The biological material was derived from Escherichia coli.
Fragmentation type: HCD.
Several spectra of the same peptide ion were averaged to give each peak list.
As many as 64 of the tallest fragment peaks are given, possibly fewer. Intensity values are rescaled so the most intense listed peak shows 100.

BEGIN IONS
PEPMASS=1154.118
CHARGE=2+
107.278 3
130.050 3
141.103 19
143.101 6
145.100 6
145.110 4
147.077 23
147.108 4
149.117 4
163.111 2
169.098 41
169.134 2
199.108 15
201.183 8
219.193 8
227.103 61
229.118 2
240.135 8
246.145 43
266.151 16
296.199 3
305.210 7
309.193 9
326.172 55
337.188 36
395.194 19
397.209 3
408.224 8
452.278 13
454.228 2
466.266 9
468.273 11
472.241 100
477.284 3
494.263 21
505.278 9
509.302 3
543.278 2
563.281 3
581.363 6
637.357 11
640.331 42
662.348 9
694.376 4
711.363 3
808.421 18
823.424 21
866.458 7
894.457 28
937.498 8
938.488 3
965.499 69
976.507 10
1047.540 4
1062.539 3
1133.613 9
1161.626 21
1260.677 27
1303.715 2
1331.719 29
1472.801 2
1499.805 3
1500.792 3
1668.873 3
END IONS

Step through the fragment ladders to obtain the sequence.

Precursor m/z 1154.118 at 2+ works out to 2306.221 Da neutral mass.

y fragments, read from the C-terminus, starting with one water and one proton (19.018):
y1 147.077: +128.059 = Q
y2 246.145: +99.068 = V
y4 472.241: +226.096 = perhaps E + P (order unknown)
y5 543.278: +71.037 = A
y6 640.331: +97.053 = P
y7 711.363: +71.032 = A
y8 808.421: +97.058 = P
y10 976.507: +168.086 = perhaps A + P (order unknown)
y11 1047.540: +71.033 = A
Remainder from the last y ion to MH+: 1259.69 = residues left unassigned

From a start of one proton (1.007), the b ions read from the N-terminal end:
b1 452.278: +451.271 = F with the terminal +304.21
b2 509.302: +57.024 = G
b3 637.357: +128.055 = Q
b4 694.376: +57.019 = G
b5 823.424: +129.048 = E
b6 894.457: +71.033 = A
b7 965.499: +71.042 = A
b8 1062.539: +97.040 = P
b9 1161.626: +99.087 = V
b10 1260.677: +99.051 = V
b11 1331.719: +71.042 = A
b13 1499.805: +168.086 = perhaps A + P (order unknown)

Result: (+304.21)-FGQGEAAPVVA(168.086 Da)PAPA(226.096 Da)VQ, incomplete where a mass is shown.

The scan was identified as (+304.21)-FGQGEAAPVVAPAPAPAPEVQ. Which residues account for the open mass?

168.086 Da is PA, whose residues add up to 168.090.
226.096 Da is PE, whose residues add up to 226.095.
The whole peptide comes to 2306.221 Da, against 2306.221 measured.

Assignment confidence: 99%
Fragment annotation:
472.241  y4
965.499  b7
227.103  int. PE
326.172  int. PEV
246.145  y2
640.331  y6
169.098  int. AP
337.188  int. APAP
1331.719  b11
894.457  b6
1260.677  b10
147.077  y1
494.263  int. PAPEV
1161.626  b9
823.424  b5
395.194  int. PAPE
141.103  int. AP-CO
808.421  y8
266.151  int. PAP
199.108  int. PE-CO
452.278  b1
637.357  b3
976.507  y10
505.278  int. PAPAPA
1133.613  a9
240.135  int. AAP
937.498  a7
305.210  tag ion
866.458  a6
694.376  b4
1047.540  y11
509.302  b2
563.281  int. PAPAPE
397.209  int. APEV
1062.539  b8
1500.792  b13+i
938.488  a7+i
1499.805  b13
711.363  y7
296.199  int. PVV
130.050  y1-NH3
1303.715  a11
543.278  y5
454.228  y4-H2O
229.118  y2-NH3